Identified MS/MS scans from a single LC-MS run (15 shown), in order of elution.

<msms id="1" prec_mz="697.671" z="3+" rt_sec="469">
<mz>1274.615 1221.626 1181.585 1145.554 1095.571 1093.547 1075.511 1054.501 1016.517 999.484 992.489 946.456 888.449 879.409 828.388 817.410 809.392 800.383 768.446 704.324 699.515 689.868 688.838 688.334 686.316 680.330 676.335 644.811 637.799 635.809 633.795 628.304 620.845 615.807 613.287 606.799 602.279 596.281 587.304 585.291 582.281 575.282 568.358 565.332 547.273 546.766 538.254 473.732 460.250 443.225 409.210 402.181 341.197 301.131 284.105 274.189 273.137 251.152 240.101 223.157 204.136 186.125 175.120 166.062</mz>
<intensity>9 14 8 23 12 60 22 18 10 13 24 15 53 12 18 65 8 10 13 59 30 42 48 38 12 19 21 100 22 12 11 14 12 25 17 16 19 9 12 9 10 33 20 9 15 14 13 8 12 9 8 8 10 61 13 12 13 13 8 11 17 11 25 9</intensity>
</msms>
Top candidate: KKEENSTEEQALEDQNAK, 0.99
Marked peaks: 409.21 is b7++, 443.23 is y4-NH3, 460.25 is y4, 473.73 is b8++, 538.25 is b9++, 575.28 is y5, 602.28 is b10++, 637.80 is b11++, 686.32 is y6-H2O, 688.33 is y12++, 688.84 is y12++ isotope, 704.32 is y6, 800.38 is b7-NH3, 817.41 is b7, 888.45 is y8, 946.46 is b8, 999.48 is y9-NH3, 1016.52 is y9, 1075.51 is b9, 1145.55 is y10, 1274.62 is b11

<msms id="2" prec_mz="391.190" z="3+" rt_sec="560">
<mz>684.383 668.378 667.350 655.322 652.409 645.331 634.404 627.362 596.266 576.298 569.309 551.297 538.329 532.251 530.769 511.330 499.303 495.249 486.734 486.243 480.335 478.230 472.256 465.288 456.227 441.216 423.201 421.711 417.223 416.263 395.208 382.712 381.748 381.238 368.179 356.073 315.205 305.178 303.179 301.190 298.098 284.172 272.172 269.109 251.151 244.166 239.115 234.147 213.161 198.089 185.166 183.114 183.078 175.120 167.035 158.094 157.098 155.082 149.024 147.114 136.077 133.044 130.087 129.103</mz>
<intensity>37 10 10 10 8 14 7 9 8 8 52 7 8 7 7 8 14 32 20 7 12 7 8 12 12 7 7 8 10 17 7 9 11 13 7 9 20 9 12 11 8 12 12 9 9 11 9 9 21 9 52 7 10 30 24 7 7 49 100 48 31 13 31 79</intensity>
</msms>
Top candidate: HC[+57.0215]LNAC[+57.0215]IQR, 0.90
Marked peaks: 133.04 is imm(C(cam)), 158.09 is y1-NH3, 175.12 is y1, 298.10 is b2, 303.18 is y2, 416.26 is y3, 576.30 is y4, 596.27 is b5

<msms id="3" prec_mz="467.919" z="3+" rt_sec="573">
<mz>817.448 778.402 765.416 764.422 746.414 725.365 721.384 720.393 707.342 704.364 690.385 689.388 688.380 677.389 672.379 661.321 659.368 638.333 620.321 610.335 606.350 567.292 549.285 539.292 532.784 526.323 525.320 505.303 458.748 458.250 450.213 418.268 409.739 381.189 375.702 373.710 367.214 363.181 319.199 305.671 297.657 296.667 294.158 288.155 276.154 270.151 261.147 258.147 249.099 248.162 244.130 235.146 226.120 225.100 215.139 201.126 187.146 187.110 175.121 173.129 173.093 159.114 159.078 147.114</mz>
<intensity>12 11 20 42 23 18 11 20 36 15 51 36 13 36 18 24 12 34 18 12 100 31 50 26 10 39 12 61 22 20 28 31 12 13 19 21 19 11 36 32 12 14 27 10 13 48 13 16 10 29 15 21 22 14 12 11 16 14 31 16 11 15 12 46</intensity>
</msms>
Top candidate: GVHSSVASATSVATK, 0.99
Marked peaks: 147.11 is y1, 159.08 is AS internal, 159.11 is SV-CO internal, 173.09 is AT internal, 187.11 is SV internal, 201.13 is y4-NH3++, 225.10 is HS internal, 248.16 is y2, 258.15 is SVA internal, 288.16 is TSV internal, 294.16 is b3, 319.20 is y3, 363.18 is b8++, 373.71 is y8-H2O++, 381.19 is b4, 418.27 is y4, 450.21 is b5-H2O, 505.30 is y5, 549.29 is b6-H2O, 567.29 is b6, 606.35 is y6, 610.34 is a7, 620.32 is b7-H2O, 638.33 is b7, 659.37 is y7-H2O, 677.39 is y7, 707.34 is b8-H2O, 725.37 is b8, 746.41 is y8-H2O, 764.42 is y8, 817.45 is y9-H2O

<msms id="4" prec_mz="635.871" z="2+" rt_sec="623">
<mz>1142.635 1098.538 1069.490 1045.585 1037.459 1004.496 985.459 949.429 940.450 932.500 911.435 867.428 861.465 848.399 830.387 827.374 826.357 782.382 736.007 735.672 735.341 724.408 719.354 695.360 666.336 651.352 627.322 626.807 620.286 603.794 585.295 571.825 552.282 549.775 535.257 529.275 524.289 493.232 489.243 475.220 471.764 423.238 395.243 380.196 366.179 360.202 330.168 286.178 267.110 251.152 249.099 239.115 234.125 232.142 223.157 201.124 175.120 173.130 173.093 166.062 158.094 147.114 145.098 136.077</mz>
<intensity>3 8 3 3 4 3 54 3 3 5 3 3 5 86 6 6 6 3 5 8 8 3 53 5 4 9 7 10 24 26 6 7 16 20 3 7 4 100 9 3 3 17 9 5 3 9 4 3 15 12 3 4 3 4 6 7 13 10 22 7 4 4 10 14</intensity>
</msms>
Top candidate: KPLAHYSSLVR, 0.90
Marked peaks: 136.08 is imm(Y), 158.09 is y1-NH3, 175.12 is y1, 571.83 is y10++, 724.41 is y6, 861.47 is y7, 932.50 is y8, 1045.59 is y9, 1142.64 is y10

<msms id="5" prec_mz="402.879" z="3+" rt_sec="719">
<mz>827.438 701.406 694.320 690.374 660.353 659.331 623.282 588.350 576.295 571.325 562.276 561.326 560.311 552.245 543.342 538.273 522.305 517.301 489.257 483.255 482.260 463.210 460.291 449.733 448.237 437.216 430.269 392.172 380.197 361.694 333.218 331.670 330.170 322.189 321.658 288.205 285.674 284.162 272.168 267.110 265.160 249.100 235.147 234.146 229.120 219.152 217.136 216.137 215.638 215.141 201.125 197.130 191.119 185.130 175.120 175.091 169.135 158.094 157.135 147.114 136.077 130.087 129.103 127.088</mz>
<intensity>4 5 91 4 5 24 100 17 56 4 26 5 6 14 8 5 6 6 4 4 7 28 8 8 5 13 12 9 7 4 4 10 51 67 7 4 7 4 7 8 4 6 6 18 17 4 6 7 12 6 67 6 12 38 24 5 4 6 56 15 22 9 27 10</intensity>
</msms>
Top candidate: IEHYFSPVSK, 0.90
Marked peaks: 129.10 is y1-H2O, 130.09 is y1-NH3, 136.08 is imm(Y), 147.11 is y1, 215.14 is a2, 215.64 is y4++, 216.14 is y2-H2O, 234.15 is y2, 333.22 is y3, 380.20 is b3, 430.27 is y4, 517.30 is y5, 538.27 is y9-H2O++, 827.44 is y7

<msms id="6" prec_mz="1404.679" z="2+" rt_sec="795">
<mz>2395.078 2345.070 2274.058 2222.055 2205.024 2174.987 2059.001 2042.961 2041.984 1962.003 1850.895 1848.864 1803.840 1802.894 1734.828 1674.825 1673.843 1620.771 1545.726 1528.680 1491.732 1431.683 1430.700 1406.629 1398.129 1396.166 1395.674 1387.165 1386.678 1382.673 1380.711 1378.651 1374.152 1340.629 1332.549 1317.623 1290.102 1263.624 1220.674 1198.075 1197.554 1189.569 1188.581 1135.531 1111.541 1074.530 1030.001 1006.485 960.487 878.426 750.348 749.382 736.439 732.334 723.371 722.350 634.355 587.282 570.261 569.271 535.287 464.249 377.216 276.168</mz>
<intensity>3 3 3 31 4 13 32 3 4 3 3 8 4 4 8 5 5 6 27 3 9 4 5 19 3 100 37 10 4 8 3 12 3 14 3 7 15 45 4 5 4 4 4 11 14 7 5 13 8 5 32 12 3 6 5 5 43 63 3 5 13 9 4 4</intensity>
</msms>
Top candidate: KTGQGDYPLNNELDKEQEDVASTTR, 0.99
Marked peaks: 276.17 is y2, 377.22 is y3, 464.25 is y4, 535.29 is y5, 569.27 is b6-H2O, 570.26 is b6-NH3, 587.28 is b6, 634.36 is y6, 722.35 is a7, 732.33 is b7-H2O, 749.38 is y7, 750.35 is b7, 878.43 is y8, 960.49 is b9, 1006.49 is y9, 1030.00 is y18++, 1074.53 is b10, 1111.54 is y19++, 1135.53 is y10, 1188.58 is b11, 1197.55 is y21++, 1263.62 is y11, 1290.10 is y23++, 1317.62 is b12, 1340.63 is y24++, 1378.65 is y12, 1395.67 is precursor-H2O++, 1396.17 is precursor-NH3++, 1430.70 is b13, 1491.73 is y13, 1528.68 is b14-NH3, 1545.73 is b14, 1620.77 is y14, 1673.84 is b15, 1734.83 is y15, 1848.86 is y16, 2042.96 is b18-NH3, 2059.00 is y18, 2174.99 is b19, 2205.02 is y19-NH3, 2222.06 is y19, 2274.06 is b20, 2345.07 is b21

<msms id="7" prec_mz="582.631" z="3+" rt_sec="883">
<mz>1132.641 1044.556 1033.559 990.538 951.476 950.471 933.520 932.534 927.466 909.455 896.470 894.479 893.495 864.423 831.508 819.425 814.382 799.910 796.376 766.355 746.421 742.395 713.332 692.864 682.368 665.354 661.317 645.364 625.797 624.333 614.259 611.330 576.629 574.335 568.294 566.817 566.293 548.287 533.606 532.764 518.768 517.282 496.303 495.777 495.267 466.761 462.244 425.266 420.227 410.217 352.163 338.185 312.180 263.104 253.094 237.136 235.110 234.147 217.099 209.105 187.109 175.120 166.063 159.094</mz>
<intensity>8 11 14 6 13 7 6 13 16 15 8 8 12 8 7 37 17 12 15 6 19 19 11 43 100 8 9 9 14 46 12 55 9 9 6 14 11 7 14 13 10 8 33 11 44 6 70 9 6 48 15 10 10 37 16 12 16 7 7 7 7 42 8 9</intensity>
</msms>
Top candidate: FDVHDVTLHADAIHR, 0.99
Marked peaks: 175.12 is y1, 209.11 is HA internal, 235.11 is a2, 237.14 is VH internal, 253.09 is HD internal, 263.10 is b2, 312.18 is y2, 352.16 is DVH internal, 410.22 is y7++, 425.27 is y3, 462.24 is y12+++, 466.76 is y8++, 495.27 is y13+++, 496.30 is y4, 517.28 is y9++, 532.76 is b9++, 533.61 is y14+++, 566.82 is y10++, 576.63 is precursor-H2O+++, 611.33 is y5, 614.26 is b5, 624.33 is y11++, 625.80 is b11++, 661.32 is b12++, 682.37 is y6, 692.86 is y12++, 713.33 is b6, 742.40 is y13++, 796.38 is b7-H2O, 799.91 is y14++, 814.38 is b7, 819.43 is y7, 909.46 is b8-H2O, 927.47 is b8, 1033.56 is y9, 1132.64 is y10

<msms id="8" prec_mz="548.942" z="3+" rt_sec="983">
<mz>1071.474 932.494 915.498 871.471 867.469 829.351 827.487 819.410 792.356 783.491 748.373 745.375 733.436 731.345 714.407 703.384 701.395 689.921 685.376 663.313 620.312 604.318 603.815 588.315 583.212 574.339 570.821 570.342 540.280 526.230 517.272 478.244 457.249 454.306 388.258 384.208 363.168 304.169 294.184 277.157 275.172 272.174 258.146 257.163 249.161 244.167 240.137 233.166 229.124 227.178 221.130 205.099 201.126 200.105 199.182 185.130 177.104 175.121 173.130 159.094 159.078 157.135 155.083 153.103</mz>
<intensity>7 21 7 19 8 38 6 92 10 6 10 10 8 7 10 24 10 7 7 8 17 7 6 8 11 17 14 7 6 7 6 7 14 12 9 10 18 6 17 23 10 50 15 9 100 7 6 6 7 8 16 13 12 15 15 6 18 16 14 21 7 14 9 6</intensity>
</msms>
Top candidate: VFHGADSDIEWLQK, 0.90
Marked peaks: 159.09 is imm(W), 257.16 is y2-H2O, 258.15 is y2-NH3, 275.17 is y2, 384.21 is b3, 388.26 is y3, 457.25 is y7-H2O++, 574.34 is y4, 685.38 is y5-H2O, 703.38 is y5, 829.35 is b8, 1071.47 is b10

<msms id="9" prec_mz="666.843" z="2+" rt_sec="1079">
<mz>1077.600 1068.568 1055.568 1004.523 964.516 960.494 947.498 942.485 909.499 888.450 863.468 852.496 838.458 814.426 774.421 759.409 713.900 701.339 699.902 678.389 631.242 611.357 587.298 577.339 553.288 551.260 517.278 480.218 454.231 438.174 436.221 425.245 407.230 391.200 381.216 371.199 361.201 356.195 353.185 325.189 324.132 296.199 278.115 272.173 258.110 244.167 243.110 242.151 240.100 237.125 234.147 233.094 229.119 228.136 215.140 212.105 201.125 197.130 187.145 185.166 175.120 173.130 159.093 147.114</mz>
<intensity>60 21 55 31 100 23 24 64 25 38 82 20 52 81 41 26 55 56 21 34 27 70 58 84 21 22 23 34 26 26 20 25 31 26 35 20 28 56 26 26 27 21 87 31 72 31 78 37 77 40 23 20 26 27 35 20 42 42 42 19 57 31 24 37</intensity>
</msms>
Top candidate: YNLQLNPEWR, 0.99
Marked peaks: 159.09 is imm(W), 175.12 is y1, 278.12 is b2, 325.19 is LNP internal, 356.20 is NLQ internal, 361.20 is y2, 391.20 is b3, 454.23 is LNPE internal, 587.30 is y4, 701.34 is y5, 814.43 is y6, 942.49 is y7, 1055.57 is y8

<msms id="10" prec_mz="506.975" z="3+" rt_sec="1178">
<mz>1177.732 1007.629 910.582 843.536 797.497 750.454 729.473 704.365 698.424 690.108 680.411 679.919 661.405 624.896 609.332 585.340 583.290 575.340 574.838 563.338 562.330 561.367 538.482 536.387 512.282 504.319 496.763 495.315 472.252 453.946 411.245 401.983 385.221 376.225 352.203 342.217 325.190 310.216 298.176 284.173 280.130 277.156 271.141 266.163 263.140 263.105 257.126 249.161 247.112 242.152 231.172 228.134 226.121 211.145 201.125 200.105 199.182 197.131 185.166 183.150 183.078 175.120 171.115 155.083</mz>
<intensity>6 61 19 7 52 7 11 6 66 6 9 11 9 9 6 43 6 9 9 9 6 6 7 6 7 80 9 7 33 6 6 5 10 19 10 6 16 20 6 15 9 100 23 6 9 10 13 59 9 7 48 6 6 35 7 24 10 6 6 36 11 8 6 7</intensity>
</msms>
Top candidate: AAQAGLPLVLLSTHK, 0.98
Marked peaks: 171.12 is GL internal, 183.15 is LP-CO internal, 200.11 is AQ internal, 201.13 is LS internal, 211.15 is LP internal, 242.15 is AGL internal, 257.13 is QAG internal, 266.16 is y2-H2O, 271.14 is b3, 284.17 is y2, 310.22 is PLV internal, 385.22 is y3, 472.25 is y4, 495.32 is y9-H2O++, 504.32 is y9++, 512.28 is b6, 536.39 is PLVLL internal, 585.34 is y5, 609.33 is b7, 624.90 is y12++, 679.92 is y13-H2O++, 680.41 is y6-H2O, 698.42 is y6, 797.50 is y7, 910.58 is y8, 1007.63 is y9, 1177.73 is y11

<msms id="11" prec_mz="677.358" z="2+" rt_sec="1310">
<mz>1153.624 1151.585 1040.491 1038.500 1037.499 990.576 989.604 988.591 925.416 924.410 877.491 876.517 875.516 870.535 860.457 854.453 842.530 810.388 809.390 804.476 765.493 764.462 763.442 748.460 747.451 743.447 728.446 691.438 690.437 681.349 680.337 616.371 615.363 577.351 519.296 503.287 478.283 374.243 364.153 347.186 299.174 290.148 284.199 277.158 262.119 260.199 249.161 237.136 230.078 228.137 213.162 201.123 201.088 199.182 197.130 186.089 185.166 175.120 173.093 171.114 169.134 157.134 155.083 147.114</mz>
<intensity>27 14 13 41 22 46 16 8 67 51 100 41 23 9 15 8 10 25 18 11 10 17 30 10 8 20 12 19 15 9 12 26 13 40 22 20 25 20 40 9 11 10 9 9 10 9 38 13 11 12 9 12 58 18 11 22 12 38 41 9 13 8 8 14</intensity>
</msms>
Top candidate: AEYINFLENLK, 0.99
Marked peaks: 147.11 is y1, 173.09 is a2, 201.09 is b2, 260.20 is y2, 364.15 is b3, 374.24 is y3, 503.29 is y4, 616.37 is y5, 763.44 is y6, 860.46 is y7-NH3, 877.49 is y7, 990.58 is y8, 1153.62 is y9

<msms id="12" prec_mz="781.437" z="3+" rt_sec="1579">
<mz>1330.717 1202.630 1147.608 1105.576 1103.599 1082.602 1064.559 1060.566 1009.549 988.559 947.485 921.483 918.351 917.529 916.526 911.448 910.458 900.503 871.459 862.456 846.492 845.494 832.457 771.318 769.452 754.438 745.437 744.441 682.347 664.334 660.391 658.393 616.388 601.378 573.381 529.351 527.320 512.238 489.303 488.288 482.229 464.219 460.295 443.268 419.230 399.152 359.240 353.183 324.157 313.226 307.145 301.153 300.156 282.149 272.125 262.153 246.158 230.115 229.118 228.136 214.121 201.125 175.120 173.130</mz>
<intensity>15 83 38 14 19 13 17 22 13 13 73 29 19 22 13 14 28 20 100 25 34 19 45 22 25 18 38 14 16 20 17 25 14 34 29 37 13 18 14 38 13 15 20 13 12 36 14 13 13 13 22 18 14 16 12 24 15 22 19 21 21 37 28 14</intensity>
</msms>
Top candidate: LGGLFLPPEASLSLDSSEGLLAR, 0.90
Marked peaks: 175.12 is y1, 228.14 is b3, 246.16 is y2, 324.16 is PPE internal, 359.24 is y3, 460.30 is a5, 482.23 is PPEAS internal, 488.29 is b5, 529.35 is y5, 573.38 is a6, 601.38 is b6, 658.39 is y6, 745.44 is y7, 832.46 is y8, 862.46 is y17-H2O++, 871.46 is y17++, 947.49 is y9, 1060.57 is y10, 1082.60 is b11, 1147.61 is y11
Likely co-fragmented peptide: EVAAFAQFGSDLDAATQQLLSR [z=3] - 229.12 is b2, 262.15 is y2, 300.16 is b3, 744.44 is y6, 845.49 is y7, 916.53 is y8

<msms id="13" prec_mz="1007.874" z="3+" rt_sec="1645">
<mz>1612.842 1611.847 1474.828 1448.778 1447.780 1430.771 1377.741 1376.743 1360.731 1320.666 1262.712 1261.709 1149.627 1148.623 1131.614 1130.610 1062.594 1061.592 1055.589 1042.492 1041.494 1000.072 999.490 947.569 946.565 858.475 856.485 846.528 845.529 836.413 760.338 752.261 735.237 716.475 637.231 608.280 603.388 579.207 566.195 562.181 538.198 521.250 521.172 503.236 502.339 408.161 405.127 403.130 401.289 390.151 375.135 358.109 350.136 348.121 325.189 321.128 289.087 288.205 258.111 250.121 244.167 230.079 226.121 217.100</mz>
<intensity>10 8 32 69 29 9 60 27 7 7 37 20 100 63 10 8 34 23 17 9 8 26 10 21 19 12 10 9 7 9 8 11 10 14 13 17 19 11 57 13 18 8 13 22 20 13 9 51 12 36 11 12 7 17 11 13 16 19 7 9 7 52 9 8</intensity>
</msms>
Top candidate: [+42.0106]-MFSLSSTVQPQVTVPLSHLINAFHTPK, 0.90
Marked peaks: 244.17 is y2, 321.13 is b2, 325.19 is VQP internal, 390.15 is b3-H2O, 408.16 is b3, 503.24 is b4-H2O, 521.25 is b4, 608.28 is b5, 1000.07 is y18++, 1055.59 is y19-NH3++, 1360.73 is y12-NH3, 1474.83 is y13

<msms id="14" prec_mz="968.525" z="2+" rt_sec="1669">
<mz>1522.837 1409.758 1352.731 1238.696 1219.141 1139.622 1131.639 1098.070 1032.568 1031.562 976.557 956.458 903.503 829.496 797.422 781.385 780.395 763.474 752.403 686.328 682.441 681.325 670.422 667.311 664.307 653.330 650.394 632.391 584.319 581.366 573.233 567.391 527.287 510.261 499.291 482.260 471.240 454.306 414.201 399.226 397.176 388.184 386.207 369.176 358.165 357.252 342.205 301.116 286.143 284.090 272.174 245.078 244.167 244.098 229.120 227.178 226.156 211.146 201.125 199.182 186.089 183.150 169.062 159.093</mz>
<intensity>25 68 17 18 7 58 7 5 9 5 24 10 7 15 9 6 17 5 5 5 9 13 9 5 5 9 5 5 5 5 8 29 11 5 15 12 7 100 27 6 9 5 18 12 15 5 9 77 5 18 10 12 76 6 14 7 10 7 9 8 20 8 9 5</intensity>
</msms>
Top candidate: GQDLLGNVYFFDIPLPK, 0.99
Marked peaks: 169.06 is b2-NH3, 183.15 is IP-CO internal, 186.09 is b2, 199.18 is LL-CO internal, 201.13 is DL-CO internal, 211.15 is IP internal, 226.16 is y2-H2O, 227.18 is LL internal, 229.12 is DL internal, 244.17 is y2, 284.09 is b3-NH3, 301.12 is b3, 342.21 is DLL internal, 357.25 is y3, 386.21 is a4, 397.18 is b4-NH3, 399.23 is DLLG internal, 414.20 is b4, 454.31 is y4, 499.29 is a5, 510.26 is b5-NH3, 527.29 is b5, 567.39 is y5, 681.33 is b7-NH3, 780.40 is b8-NH3, 797.42 is b8, 976.56 is y8, 1139.62 is y9, 1238.70 is y10, 1352.73 is y11, 1409.76 is y12, 1522.84 is y13

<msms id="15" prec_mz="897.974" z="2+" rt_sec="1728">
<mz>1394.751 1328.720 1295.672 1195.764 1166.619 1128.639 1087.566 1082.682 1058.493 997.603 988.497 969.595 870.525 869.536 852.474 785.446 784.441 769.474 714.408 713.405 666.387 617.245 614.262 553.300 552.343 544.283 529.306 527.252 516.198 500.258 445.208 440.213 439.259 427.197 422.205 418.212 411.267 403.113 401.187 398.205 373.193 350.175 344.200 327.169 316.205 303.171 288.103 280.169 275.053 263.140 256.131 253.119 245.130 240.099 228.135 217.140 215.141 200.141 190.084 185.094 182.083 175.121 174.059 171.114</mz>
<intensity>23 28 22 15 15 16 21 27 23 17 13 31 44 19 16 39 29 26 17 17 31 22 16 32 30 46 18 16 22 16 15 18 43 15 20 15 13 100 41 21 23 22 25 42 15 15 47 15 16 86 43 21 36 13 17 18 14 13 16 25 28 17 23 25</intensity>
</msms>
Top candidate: [+42.0106]-MNIVENSIFLSNLMK, 0.90
Marked peaks: 174.06 is b1, 288.10 is b2, 373.19 is a3, 401.19 is b3, 500.26 is b4, 852.47 is y7, 1166.62 is y10, 1295.67 is y11, 1394.75 is y12

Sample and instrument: Organism(s): Homo sapiens. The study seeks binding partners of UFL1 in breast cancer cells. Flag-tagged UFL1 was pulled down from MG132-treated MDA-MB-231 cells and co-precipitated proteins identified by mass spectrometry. Conditions of this sample: strain: MDA-MB-231; material: cells; genotype: stable expression of Flag-UFL1; treatment: MG132; anti-Flag pull-down of Flag-UFL1; time: 6 h MG132; extract: anti-Flag immunoprecipitate, in-gel tryptic digest. Cleavage enzyme: trypsin. Fragmentation by HCD; spectra measured on Q Exactive.